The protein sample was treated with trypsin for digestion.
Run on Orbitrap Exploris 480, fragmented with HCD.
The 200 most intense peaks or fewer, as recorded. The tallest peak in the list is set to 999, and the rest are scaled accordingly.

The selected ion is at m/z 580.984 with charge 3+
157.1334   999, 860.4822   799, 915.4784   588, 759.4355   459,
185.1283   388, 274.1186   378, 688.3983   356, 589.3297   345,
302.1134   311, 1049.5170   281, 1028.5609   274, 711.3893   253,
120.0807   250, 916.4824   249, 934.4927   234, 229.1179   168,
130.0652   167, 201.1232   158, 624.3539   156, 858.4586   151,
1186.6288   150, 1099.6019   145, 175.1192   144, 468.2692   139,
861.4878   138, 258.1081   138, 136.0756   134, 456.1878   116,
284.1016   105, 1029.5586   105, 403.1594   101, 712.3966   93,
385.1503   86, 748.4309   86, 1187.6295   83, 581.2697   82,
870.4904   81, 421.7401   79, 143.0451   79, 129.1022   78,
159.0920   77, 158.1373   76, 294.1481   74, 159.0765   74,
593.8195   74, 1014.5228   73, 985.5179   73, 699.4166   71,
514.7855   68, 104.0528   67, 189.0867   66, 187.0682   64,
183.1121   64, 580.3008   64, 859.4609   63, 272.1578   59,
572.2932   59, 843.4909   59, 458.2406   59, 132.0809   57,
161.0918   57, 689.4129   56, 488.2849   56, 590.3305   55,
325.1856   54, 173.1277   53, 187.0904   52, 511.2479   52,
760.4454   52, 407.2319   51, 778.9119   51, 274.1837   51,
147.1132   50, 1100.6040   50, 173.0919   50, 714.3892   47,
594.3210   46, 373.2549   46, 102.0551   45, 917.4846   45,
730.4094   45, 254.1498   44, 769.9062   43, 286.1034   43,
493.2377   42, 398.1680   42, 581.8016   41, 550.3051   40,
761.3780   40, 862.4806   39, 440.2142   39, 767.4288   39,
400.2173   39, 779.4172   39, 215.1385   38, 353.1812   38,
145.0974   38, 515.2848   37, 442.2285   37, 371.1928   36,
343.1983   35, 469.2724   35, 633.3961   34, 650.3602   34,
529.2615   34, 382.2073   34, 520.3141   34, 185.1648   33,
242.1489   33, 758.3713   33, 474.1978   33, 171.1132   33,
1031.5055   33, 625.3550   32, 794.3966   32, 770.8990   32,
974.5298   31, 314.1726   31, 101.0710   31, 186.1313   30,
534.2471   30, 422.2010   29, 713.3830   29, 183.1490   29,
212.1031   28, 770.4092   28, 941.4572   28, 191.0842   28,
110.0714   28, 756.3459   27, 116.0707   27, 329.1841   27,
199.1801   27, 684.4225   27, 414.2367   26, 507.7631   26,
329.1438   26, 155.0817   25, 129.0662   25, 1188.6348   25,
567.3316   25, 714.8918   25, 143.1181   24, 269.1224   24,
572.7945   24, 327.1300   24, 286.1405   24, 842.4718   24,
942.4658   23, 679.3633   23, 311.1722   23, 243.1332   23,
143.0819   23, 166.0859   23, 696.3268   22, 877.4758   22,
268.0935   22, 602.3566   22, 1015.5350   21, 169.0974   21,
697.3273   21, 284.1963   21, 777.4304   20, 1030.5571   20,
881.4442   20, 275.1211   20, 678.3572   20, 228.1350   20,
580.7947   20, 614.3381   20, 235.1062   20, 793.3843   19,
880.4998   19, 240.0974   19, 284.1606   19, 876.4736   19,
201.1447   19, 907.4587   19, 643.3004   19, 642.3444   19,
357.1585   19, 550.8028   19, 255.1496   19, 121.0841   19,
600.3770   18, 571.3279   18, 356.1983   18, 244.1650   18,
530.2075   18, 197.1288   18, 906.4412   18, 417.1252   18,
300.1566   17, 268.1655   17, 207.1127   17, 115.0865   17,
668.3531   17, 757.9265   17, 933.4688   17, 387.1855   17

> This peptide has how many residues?
Residues: 18.

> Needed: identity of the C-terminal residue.
Arginine (R).

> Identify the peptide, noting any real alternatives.
AIEGALSALGFSGVGHVR
Match confidence: firm, 99%
Could also be: none in contention

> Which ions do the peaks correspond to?
* 157.1334 = a2
* 915.4784 = y9
* 185.1283 = b2
* 1028.5609 = y10
* 711.3893 = y7
* 120.0807 = immonium F
* 916.4824 = y9+i
* 624.3539 = y6
* 858.4586 = y8
* 1186.6288 = y12
* 1099.6019 = y11
* 175.1192 = y1
* 468.2692 = y4
* 258.1081 = internal-EGA
* 1029.5586 = y10+i
* 712.3966 = y7+i
* 1187.6295 = y12+i
* 158.1373 = a2+i
* 593.8195 = y12^2
* 514.7855 = y10^2
* 859.4609 = y8+i
* 272.1578 = internal-ALS
* 458.2406 = y9^2
* 778.9119 = y16^2
* 274.1837 = y2
* 1100.6040 = y11+i
* 714.3892 = y15^2
* 594.3210 = y12^2+i
* 102.0551 = immonium E
* 917.4846 = y9+2i
* 254.1498 = internal-ALS-H2O
* 769.9062 = y16-H2O^2
* 550.3051 = y11^2
* 779.4172 = y16^2+i
* 353.1812 = b4-H2O
* 515.2848 = y10^2+i
* 442.2285 = b5
* 371.1928 = b4
* 343.1983 = a4
* 469.2724 = y4+i
* 650.3602 = y13^2
* 242.1489 = internal-GAL
* 625.3550 = y6+i
* 314.1726 = b3
* 186.1313 = b2+i
* 713.3830 = b8
* 770.4092 = y16-H2O^2+i
* 110.0714 = immonium H
* 329.1841 = internal-GALS
* 414.2367 = a5
* 1188.6348 = y12+2i
* 567.3316 = y5
* 714.8918 = y15^2+i
* 1030.5571 = y10+2i
* 240.0974 = internal-EGA-H2O
* 642.3444 = b7
* 550.8028 = y11^2+i
* 121.0841 = immonium F+i
* 356.1983 = y7^2
* 300.1566 = internal-IEG
Probable second peptide in the scan: IDGEDLLIM[Oxidation]K (2+, m/z 581.80): y1 147.1132, b2 229.1179, b3 286.1405, y2 294.1481, y3 407.2319, y4 520.3141, b5 530.2075, y5 633.3961, y6 748.4309, y8 934.4927, y9 1049.5170